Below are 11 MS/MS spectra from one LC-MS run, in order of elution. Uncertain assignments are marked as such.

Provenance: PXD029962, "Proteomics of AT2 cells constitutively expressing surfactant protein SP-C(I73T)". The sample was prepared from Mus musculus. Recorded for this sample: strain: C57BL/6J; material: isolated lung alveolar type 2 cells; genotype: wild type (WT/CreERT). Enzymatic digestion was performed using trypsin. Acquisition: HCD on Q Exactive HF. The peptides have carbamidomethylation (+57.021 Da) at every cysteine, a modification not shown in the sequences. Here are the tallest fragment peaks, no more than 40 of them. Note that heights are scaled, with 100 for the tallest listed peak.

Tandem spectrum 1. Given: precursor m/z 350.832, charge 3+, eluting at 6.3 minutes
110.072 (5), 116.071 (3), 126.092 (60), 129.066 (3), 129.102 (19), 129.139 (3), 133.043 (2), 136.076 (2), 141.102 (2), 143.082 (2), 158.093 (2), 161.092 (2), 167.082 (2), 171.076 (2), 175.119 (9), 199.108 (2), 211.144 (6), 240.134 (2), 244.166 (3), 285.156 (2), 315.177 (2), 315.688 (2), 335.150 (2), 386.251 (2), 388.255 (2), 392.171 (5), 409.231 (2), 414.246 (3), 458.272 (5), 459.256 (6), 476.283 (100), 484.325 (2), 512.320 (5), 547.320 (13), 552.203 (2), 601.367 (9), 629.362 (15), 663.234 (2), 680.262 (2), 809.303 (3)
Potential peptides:
  LKEQCGCR, highly likely
Explained intensity: 9%; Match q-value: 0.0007; Protein: UDP-glucose 4-epimerase (Gale, Q8R059)
Assignments: 133.04 [imm. C(cam)]; 158.09 [y1-NH3]; 175.12 [y1]; 335.15 [y2]; 392.17 [y3]; 552.20 [y4]; 663.23 [y5-NH3]; 680.26 [y5]; 809.30 [y6]

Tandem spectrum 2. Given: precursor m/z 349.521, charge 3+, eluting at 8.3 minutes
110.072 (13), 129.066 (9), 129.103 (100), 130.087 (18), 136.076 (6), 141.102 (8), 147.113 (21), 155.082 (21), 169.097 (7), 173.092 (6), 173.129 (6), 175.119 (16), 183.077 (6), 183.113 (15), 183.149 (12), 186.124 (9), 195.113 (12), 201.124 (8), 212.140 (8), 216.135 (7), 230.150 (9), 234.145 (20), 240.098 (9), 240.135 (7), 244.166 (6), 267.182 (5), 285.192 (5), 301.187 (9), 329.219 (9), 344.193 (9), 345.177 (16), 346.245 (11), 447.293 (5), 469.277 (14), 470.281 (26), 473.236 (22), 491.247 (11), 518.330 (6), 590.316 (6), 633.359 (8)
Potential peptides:
  EANVDAATKK, highly likely
Explained intensity: 33%; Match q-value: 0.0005; Protein: Ankyrin-3 (Ank3, G5E8K5)
Assignments: 129.10 [y1-H2O]; 130.09 [y1-NH3]; 147.11 [y1]; 173.09 [a2]; 183.08 [b2-H2O]; 447.29 [y4]; 518.33 [y5]; 633.36 [y6]

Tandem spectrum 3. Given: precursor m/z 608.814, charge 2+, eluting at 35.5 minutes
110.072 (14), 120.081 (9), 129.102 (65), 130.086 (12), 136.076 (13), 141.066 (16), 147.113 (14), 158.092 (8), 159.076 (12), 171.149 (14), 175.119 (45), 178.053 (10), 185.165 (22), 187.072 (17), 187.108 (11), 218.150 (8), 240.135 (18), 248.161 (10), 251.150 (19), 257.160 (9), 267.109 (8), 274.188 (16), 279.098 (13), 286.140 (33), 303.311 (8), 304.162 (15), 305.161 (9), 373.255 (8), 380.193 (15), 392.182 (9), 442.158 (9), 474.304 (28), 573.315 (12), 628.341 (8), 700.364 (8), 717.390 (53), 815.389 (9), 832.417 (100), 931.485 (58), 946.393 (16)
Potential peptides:
  ADVVDNETVVR, almost certain
Explained intensity: 52%; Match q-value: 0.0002; Protein: Epithelial splicing regulatory protein 2 (Esrp2, Q8K0G8)
Assignments: 158.09 [y1-NH3]; 159.08 [a2]; 175.12 [y1]; 187.07 [b2]; 257.16 [y2-NH3]; 274.19 [y2]; 286.14 [b3]; 373.26 [y3]; 474.30 [y4]; 700.36 [y6-NH3]; 717.39 [y6]; 815.39 [y7-NH3]; 832.42 [y7]; 931.49 [y8]

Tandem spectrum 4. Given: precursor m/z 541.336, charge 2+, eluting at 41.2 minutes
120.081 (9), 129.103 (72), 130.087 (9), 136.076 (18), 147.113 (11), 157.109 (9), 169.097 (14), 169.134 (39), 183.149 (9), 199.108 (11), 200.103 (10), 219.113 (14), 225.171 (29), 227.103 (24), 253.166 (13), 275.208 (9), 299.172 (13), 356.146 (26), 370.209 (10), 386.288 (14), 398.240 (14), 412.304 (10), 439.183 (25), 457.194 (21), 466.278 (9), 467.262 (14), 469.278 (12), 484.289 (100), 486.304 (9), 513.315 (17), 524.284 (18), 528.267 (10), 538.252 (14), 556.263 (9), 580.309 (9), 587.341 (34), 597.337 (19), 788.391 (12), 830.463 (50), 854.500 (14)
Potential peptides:
  KVPAVPETLK, highly likely
Explained intensity: 18%; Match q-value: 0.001; Protein: Large ribosomal subunit protein uL30 (Rpl7, P14148)
Assignments: 129.10 [y1-H2O]; 130.09 [y1-NH3]; 147.11 [y1]; 587.34 [y5]; 854.50 [y8]
Likely also present: VGLQAQPVPEETVKK/3 at m/z 541.65, with 275.21 [y2]; 398.24 [b4]; 469.28 [b5]; 597.34 [b6]; 830.46 [y7]

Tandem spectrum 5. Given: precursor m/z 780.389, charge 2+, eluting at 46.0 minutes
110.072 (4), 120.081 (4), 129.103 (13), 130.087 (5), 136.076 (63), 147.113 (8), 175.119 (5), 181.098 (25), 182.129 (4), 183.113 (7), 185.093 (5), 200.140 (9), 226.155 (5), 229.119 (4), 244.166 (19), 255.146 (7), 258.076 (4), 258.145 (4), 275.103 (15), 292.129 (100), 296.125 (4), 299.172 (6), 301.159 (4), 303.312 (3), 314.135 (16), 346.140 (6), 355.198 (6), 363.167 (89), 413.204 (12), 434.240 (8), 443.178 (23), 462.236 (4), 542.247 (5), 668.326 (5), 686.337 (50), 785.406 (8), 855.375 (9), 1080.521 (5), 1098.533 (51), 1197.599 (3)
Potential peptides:
  YQAVPSEVPSEEPK, almost certain
Explained intensity: 85%; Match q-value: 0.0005; Protein: Eukaryotic translation initiation factor 2A (Eif2a, Q8BJW6)
Assignments: 129.10 [y1-H2O]; 130.09 [y1-NH3]; 136.08 [imm. Y]; 147.11 [y1]; 185.09 [int PS]; 226.16 [y2-H2O]; 229.12 [int EV]; 244.17 [y2]; 275.10 [b2-NH3]; 292.13 [b2]; 296.13 [int PSE-H2O]; 299.17 [int QAV]; 314.14 [int PSE]; 346.14 [b3-NH3]; 355.20 [y3-H2O]; 363.17 [b3]; 413.20 [int VPSE]; 434.24 [a4]; 443.18 [int PSEE]; 462.24 [b4]; 668.33 [y6-H2O]; 686.34 [y6]; 785.41 [y7]; 1080.52 [y10-H2O]; 1098.53 [y10]; 1197.60 [y11]

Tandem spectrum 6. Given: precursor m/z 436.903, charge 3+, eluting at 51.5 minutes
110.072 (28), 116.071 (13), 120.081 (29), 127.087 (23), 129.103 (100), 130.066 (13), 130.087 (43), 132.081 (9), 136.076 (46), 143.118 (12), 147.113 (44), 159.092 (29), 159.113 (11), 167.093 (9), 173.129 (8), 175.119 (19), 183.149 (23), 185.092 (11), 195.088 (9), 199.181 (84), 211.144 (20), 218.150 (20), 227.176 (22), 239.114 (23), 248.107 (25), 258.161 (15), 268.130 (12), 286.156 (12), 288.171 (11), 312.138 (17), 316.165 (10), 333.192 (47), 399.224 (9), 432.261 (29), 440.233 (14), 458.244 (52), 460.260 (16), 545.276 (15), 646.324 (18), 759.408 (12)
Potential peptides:
  YKASENAIVWK, highly likely
Explained intensity: 36%; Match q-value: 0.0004; Protein: AP-2 complex subunit mu (Ap2m1, P84091)
Assignments: 129.10 [y1-H2O]; 130.09 [y1-NH3]; 136.08 [imm. Y]; 147.11 [y1]; 159.09 [imm. W]; 316.17 [y2-NH3]; 333.19 [y2]; 432.26 [y3]

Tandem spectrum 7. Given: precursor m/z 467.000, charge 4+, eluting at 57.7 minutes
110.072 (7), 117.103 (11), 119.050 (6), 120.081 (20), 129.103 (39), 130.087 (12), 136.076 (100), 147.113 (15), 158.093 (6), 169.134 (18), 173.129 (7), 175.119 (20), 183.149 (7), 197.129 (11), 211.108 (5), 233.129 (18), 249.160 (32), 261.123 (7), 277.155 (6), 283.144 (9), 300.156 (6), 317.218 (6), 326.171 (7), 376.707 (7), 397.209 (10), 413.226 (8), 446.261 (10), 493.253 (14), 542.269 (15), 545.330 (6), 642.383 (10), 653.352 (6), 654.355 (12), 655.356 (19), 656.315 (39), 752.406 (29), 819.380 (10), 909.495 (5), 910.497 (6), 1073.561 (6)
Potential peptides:
  DGKEVTPVSSIPIETHR, highly likely
Explained intensity: 20%; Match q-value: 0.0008
Assignments: 110.07 [imm. H]; 158.09 [y1-NH3]; 175.12 [y1]; 376.71 [y6²⁺]; 413.23 [y3]; 542.27 [y4]; 653.35 [b13-H2O²⁺]; 655.36 [y5]; 752.41 [y6]

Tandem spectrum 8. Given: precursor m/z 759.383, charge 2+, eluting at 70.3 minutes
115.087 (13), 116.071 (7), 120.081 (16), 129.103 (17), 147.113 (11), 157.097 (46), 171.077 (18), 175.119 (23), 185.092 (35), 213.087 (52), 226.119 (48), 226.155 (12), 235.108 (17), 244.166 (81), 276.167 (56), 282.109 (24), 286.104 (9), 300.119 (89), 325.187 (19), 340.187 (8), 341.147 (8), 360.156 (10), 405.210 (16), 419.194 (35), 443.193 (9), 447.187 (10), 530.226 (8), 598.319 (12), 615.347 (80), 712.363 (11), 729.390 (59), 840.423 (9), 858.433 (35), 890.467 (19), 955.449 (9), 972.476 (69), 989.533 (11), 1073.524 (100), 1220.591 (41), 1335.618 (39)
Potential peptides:
  STDPQVSTMVLDPK, highly likely
Explained intensity: 15%; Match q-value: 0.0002; Protein: Isoform 3 of Natural resistance-associated macrophage protein 2 (Slc11a2, P49282-3)
Assignments: 129.10 [y1-H2O]; 147.11 [y1]; 171.08 [b2-H2O]; 226.16 [y2-H2O]; 244.17 [y2]; 286.10 [b3-H2O]; 890.47 [y8]; 989.53 [y9]
Likely also present: SPDFTNENPLETR/2 at m/z 760.36, with 175.12 [y1]; 185.09 [b2]; 276.17 [y2]; 300.12 [b3]; 405.21 [y3]; 447.19 [b4]; 615.35 [y5]; 729.39 [y6]; 858.43 [y7]; 972.48 [y8]; 1073.52 [y9]; 1220.59 [y10]; 1335.62 [y11]

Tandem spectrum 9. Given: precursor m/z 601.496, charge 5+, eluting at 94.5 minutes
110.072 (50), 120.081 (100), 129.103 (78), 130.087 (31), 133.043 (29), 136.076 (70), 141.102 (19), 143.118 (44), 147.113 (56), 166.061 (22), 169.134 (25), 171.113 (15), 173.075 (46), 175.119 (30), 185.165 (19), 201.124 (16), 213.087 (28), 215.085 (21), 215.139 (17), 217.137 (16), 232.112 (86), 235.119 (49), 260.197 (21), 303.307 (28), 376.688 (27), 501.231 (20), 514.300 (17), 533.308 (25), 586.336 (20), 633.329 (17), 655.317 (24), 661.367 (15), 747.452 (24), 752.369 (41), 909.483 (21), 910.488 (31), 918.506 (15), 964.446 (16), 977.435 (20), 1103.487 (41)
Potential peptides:
  CVIDRVTGLYKDNCVFVPDPHQNEK, about even
Assignments: 110.07 [imm. H]; 120.08 [imm. F]; 129.10 [y1-H2O]; 130.09 [y1-NH3]; 133.04 [a1]; 136.08 [imm. Y]; 143.12 [int GL-CO]; 147.11 [y1]; 171.11 [int GL]; 201.12 [int VT]; 213.09 [int PD]; 232.11 [a2]; 235.12 [int PH]; 376.69 [y6²⁺]; 501.23 [y4-NH3]; 655.32 [y5]; 752.37 [y6]; 964.45 [y8]

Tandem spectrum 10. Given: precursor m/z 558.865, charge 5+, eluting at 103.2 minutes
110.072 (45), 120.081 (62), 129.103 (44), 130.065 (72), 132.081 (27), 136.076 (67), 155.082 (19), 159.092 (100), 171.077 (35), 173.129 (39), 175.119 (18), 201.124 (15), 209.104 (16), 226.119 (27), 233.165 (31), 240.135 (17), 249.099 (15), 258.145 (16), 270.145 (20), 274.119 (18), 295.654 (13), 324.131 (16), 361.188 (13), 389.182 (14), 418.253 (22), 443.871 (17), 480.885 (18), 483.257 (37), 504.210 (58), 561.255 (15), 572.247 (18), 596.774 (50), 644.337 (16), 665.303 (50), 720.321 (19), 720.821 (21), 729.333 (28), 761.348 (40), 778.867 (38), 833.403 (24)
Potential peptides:
  KEPGAYDWSSIVQHACELEGDRSR, highly likely
Explained intensity: 67%; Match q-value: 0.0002; Protein: Indolethylamine N-methyltransferase (Inmt, P40936)
Assignments: 110.07 [imm. H]; 136.08 [imm. Y]; 155.08 [int PG]; 159.09 [imm. W]; 173.13 [int SI-CO]; 175.12 [y1]; 201.12 [int SI]; 209.10 [int HA]; 226.12 [int PGA]; 240.14 [b2-H2O]; 258.15 [b2]; 274.12 [int WS]; 295.65 [y5²⁺]; 389.18 [int PGAY]; 418.25 [y3]; 443.87 [y11³⁺]; 483.26 [b5]; 504.21 [int PGAYD]; 561.26 [b10²⁺]; 596.77 [y10²⁺]; 665.30 [y11²⁺]; 720.32 [y12-H2O²⁺]; 720.82 [y12-NH3²⁺]; 729.33 [y12²⁺]; 761.35 [b7]; 778.87 [y13²⁺]

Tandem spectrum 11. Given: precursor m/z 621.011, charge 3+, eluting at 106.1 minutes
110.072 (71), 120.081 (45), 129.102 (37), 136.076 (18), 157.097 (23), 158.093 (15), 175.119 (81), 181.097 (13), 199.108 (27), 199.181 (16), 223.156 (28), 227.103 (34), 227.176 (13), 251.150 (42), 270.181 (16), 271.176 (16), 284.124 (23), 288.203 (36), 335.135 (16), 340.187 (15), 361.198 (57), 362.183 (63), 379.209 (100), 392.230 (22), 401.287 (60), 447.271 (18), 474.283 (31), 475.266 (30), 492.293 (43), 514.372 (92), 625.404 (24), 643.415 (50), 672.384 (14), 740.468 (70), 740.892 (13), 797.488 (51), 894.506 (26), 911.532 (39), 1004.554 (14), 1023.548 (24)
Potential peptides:
  QLHIPTMENGPELILR, highly likely
Explained intensity: 84%; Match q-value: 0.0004; Protein: Branched-chain-amino-acid aminotransferase, mitochondrial (Bcat2, O35855)
Assignments: 110.07 [imm. H]; 158.09 [y1-NH3]; 175.12 [y1]; 181.10 [int PT-H2O]; 199.11 [int PT]; 199.18 [int LI-CO]; 223.16 [int LH-CO]; 227.10 [int PE]; 227.18 [int LI]; 251.15 [int LH]; 271.18 [y2-NH3]; 284.12 [int GPE]; 288.20 [y2]; 340.19 [int PEL]; 361.20 [b3-H2O]; 362.18 [b3-NH3]; 379.21 [b3]; 401.29 [y3]; 474.28 [b4-H2O]; 475.27 [b4-NH3]; 492.29 [b4]; 514.37 [y4]; 625.40 [y5-H2O]; 643.42 [y5]; 672.38 [b6-H2O]; 740.47 [y6]; 797.49 [y7]; 894.51 [y8-NH3]; 911.53 [y8]; 1023.55 [y9-NH3]